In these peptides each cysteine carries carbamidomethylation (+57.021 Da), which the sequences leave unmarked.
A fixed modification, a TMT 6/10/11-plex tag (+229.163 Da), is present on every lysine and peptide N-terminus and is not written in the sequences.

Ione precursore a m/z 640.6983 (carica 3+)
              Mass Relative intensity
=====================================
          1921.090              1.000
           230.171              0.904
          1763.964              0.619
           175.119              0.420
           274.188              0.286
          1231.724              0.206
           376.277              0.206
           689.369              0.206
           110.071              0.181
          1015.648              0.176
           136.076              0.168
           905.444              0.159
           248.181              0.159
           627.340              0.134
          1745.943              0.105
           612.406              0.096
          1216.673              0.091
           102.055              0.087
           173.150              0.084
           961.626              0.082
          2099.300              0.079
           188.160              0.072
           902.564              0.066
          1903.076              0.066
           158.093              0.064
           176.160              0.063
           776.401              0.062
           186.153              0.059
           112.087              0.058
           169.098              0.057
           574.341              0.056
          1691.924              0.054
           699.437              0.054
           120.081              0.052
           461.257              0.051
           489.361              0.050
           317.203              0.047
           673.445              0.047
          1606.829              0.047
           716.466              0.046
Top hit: SGSLDSELSVSPKR
Confidence: almost certain
Elemental formula: C76[13C]8H144N20[15N]2O28; Theoretical neutral mass: 1919.0730 Da; Precursor mass error: +0.1 ppm; Share of listed intensity explained: 42%; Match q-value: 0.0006; Source protein: A-kinase anchor protein 13 (AKAP13, Q12802); Location: 2718-2731; Observed mass: 1919.073 Da; Order not fixed by the main ion series: G2-S3, S9-V10, S11-K13
Peak identities: 102.06 -> immonium E; 112.09 -> immonium R-NH3; 158.09 -> y1-NH3; 175.12 -> y1; 230.17 -> whole tag; 317.20 -> b1; 461.26 -> b3; 574.34 -> b4; 612.41 -> y3-NH3; 689.37 -> b5; 699.44 -> y4-NH3; 716.47 -> y4; 776.40 -> b6; 902.56 -> y6; 905.44 -> b7; 1015.65 -> y7; 1231.72 -> y9

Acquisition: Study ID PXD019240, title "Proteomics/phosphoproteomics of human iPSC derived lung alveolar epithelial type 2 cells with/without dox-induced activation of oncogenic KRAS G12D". The sample was taken from Homo sapiens. Experimental condition: strain: iPSC line with NKX2-1 GFP and SFTPC tdTomato reporters; material: iPSC-derived alveolar epithelial type 2 cells; genotype: doxycycline-inducible KRAS G12D in AAVS1; extract: whole proteome; tmt mix: doxycycline vs vehicle. Digestion was done with trypsin. The measurements were made on Q Exactive HF-X. Note that fragments of known charge are reported as if singly charged.